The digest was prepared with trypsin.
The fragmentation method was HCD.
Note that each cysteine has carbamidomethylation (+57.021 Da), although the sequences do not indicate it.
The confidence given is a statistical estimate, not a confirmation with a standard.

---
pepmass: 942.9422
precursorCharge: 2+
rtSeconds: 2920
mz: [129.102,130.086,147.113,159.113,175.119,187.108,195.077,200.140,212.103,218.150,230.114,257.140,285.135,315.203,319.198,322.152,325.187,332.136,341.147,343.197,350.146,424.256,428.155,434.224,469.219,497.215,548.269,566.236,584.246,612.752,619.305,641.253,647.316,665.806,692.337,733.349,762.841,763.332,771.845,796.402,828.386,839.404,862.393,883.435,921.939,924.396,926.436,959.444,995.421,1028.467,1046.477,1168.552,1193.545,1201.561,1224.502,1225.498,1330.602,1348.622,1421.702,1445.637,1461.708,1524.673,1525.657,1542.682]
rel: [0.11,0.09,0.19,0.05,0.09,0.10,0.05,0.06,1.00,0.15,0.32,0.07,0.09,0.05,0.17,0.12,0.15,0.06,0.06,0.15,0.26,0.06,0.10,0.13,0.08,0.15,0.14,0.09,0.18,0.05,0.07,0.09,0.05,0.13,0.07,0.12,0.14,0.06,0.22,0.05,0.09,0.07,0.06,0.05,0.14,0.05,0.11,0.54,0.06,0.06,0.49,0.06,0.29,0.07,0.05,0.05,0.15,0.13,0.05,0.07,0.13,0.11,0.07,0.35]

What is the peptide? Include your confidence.
1) (+43.01)-SVLPDHFSPENANDTAK (prob. 0.99)

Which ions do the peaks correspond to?
y1-H2O+ (129.102), y1-NH3+ (130.086), y1+ (147.113), y2-H2O+ (200.140), b2-H2O+ (212.103), y2+ (218.150), b2+ (230.114), internal-HF-CO (257.140), internal-HF (285.135), a3+ (315.203), y3+ (319.198), b3-H2O+ (325.187), internal-PEN (341.147), b3+ (343.197), internal-PDH (350.146), y4+ (434.224), internal-HFSP (469.219), internal-PDHF (497.215), y5+ (548.269), internal-PDHFS (584.246), y6+ (619.305), internal-PENAND (641.253), y12++ (665.806), b6+ (692.337), y7+ (733.349), y14-H2O++ (762.841), y14-NH3++ (763.332), y14++ (771.845), y15++ (828.386), b7+ (839.404), y8+ (862.393), b8+ (926.436), y9+ (959.444), y10-H2O+ (1028.467), y10+ (1046.477), y11+ (1193.545), y12+ (1330.602), y13+ (1445.637), y14-H2O+ (1524.673), y14-NH3+ (1525.657), y14+ (1542.682)

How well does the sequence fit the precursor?
theoretical_mz=942.9398; error=+2.6 ppm.

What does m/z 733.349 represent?
Peak at m/z 733.349, assigned y7+: the last 7 residues (NANDTAK), charge 1+.